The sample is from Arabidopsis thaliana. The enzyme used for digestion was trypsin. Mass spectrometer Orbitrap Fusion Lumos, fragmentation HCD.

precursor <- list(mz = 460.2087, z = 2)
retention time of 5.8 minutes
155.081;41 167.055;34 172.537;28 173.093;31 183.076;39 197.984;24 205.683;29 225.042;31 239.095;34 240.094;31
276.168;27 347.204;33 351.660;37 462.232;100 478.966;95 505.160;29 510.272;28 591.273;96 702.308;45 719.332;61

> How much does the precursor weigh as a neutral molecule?
By the relation M = (m/z − 1.00728) × 2, M is 918.403 Da.

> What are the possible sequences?
1) EAQEDATR - 0.99

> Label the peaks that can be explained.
{"a2": 173.093, "b2-18": 183.076, "y2": 276.168, "y3": 347.204, "y6-17(2+)": 351.660, "y4": 462.232, "y5": 591.273, "y6-17": 702.308, "y6": 719.332}

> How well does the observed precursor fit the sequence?
A theoretical m/z of 460.2094 puts the error at -1.6 ppm.